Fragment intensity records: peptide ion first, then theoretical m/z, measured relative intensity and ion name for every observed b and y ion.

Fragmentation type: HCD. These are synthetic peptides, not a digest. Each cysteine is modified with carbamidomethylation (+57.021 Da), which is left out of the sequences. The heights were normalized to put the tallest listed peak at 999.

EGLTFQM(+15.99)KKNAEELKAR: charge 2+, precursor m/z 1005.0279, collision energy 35
175.119 381 y1
187.071 180 b2
246.156 230 y2
300.155 199 b3
374.251 180 y3
401.203 235 b4
487.335 338 y4
529.801 50 y9^2
548.271 82 b5
593.849 76 y10^2
616.378 281 y5
667.366 75 y11^2
676.330 47 b6
731.396 49 y12^2
745.420 161 y6
804.930 115 y13^2
816.457 336 y7
855.454 111 y14^2
911.996 17 y15^2
930.500 999 y8
940.507 58 y16^2
1058.595 922 y9
1079.555 19 b9
1186.690 577 y10
1333.726 95 y11
1461.784 55 y12
1608.853 24 y13

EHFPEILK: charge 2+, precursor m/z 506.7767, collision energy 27
147.113 283 y1
260.197 163 y2
267.109 697 b2
320.640 4 b5^2
373.281 101 y3
373.726 4 y6^2
377.182 5 b6^2
414.177 388 b3
442.255 413 y7^2
502.324 48 y4
599.376 950 y5
640.273 64 b5
746.445 999 y6
753.357 134 b6
866.441 82 b7
883.504 7 y7

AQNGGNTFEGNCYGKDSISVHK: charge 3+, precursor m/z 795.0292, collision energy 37
147.113 343 y1
200.103 999 b2
284.172 831 y2
314.146 245 b3
383.240 150 y3
470.272 386 y4
670.388 376 y6
732.849 285 y13^2
785.415 329 y7
797.370 170 y14^2
921.428 129 y16^2
970.532 286 y9
1035.471 104 y19^2
1133.595 227 y10
1464.690 154 y13

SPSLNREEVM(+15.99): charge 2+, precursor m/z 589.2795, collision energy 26
166.053 999 y1
185.092 237 b2
265.122 316 y2
272.124 106 b3
385.208 45 b4
392.701 9 b7^2
394.164 19 y3
457.222 161 b8^2
497.237 80 y8^2
499.251 21 b5
506.757 211 b9^2
523.207 19 y4
545.763 539 y9^2
655.352 51 b6
679.308 86 y5
784.395 78 b7
793.351 380 y6
906.435 188 y7
913.437 469 b8
993.467 473 y8
1012.506 830 b9
1090.520 19 y9

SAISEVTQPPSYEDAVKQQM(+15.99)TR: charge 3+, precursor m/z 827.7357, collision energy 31
159.076 44 b2
175.119 26 y1
212.105 11 y3^2
272.160 65 b3
359.193 45 b4
423.202 8 y3
488.235 52 b5
551.261 16 y4
587.304 39 b6
679.319 27 y5
688.351 18 b7
736.346 33 y12^2
784.872 80 y13^2
807.414 39 y6
816.410 15 b8
833.399 999 y14^2
906.483 13 y7
947.952 64 y16^2
965.973 10 b18^2
977.520 32 y8
997.486 37 y17^2
1092.547 13 y9
1105.523 21 y19^2
1221.589 14 y10
1384.653 13 y11
1471.685 8 y12
1568.737 20 y13
1665.790 39 y14

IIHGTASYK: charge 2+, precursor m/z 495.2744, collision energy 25
147.113 47 y1
227.175 67 b2
310.176 22 y2
364.234 113 b3
382.190 999 y7^2
397.208 8 y3
421.256 8 b4
438.732 131 y8^2
468.245 10 y4
522.303 6 b5
569.293 17 y5
593.341 8 b6
626.314 188 y6
680.373 21 b7
763.373 293 y7
843.436 16 b8
876.457 19 y8

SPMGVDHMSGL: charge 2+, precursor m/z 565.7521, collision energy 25
132.102 250 y1
185.092 367 b2
189.123 173 y2
316.133 53 b3
373.154 113 b4
407.196 45 y4
428.178 165 b8^2
471.694 216 b9^2
500.205 163 b10^2
522.236 999 y10^2
659.282 176 y6
724.308 138 b7
758.350 147 y7
815.372 958 y8
942.381 117 b9
946.412 624 y9
999.402 84 b10

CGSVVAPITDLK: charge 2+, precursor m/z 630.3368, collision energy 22
147.113 42 y1
218.059 235 b2
260.197 81 y2
305.091 386 b3
343.708 7 y6^2
375.224 33 y3
404.160 365 b4
476.271 43 y4
478.295 10 y9^2
503.228 341 b5
521.811 7 y10^2
574.265 201 b6
589.356 8 y5
686.408 646 y6
757.445 917 y7
784.402 30 b8
856.514 999 y8
885.450 11 b9
955.582 283 y9
1000.477 42 b10
1042.614 194 y10
1099.636 42 y11
1113.561 25 b11

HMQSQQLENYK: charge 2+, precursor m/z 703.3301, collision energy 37
147.113 361 y1
269.107 999 b2
306.632 57 b5^2
310.176 436 y2
370.661 97 b6^2
397.165 181 b3
424.219 341 y3
427.203 40 b7^2
484.197 132 b4
553.262 210 y4
612.256 246 b5
630.277 43 b10^2
666.346 163 y5
740.314 471 b6
794.404 71 y6
853.398 185 b7
922.463 23 y7
982.441 172 b8
1009.495 131 y8
1096.484 120 b9
1137.553 104 y9
1259.547 12 b10
1268.594 104 y10

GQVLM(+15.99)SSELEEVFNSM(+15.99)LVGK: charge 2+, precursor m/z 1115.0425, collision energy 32
147.113 50 y1
186.087 999 b2
204.134 551 y2
285.156 995 b3
303.203 296 y3
398.240 197 b4
416.287 202 y4
545.275 175 b5
563.322 68 y5
632.307 39 b6
650.354 193 y6
764.397 322 y7
911.466 517 y8
1010.534 231 y9
1139.577 249 y10
1268.619 248 y11
1381.703 183 y12